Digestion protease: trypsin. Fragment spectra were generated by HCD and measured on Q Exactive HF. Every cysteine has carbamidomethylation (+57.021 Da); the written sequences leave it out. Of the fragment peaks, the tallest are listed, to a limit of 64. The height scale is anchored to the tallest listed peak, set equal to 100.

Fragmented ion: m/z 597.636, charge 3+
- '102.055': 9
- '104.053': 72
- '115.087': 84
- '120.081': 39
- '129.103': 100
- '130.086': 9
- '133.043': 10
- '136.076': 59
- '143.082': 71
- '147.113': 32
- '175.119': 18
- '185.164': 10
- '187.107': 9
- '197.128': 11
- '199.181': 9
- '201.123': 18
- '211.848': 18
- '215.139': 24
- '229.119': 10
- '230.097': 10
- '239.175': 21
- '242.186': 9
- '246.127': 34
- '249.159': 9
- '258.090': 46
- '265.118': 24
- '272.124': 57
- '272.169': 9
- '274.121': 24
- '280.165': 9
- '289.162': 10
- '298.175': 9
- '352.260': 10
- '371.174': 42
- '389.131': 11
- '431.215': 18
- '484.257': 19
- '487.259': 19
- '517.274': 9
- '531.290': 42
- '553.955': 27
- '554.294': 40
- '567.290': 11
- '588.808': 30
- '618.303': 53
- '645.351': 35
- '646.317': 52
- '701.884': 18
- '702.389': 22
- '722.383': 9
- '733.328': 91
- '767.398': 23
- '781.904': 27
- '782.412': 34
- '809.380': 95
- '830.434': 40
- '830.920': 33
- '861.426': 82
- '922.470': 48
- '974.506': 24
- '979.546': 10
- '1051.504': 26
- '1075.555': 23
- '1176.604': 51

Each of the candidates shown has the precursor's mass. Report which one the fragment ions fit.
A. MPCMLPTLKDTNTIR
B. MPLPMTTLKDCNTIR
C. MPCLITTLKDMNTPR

C

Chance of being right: 0.99
Fragment annotation: 175.12 (y1), 272.17 (y2), 487.26 (y4), 618.30 (y5), 733.33 (y6), 861.43 (y7), 431.22 (y7++), 974.51 (y8), 1075.56 (y9), 1176.60 (y10), 588.81 (y10++), 645.35 (y11++), 701.88 (y12++), 781.90 (y13++), 830.43 (y14++), 553.96 (y14+++), 389.13 (b3), 371.17 (internal PCL), 484.26 (internal PCLI), 104.05 (imm(M)), 133.04 (imm(C(cam))), 554.29 (y14+++ iso1), 702.39 (y12++ iso1), 782.41 (y13++ iso1)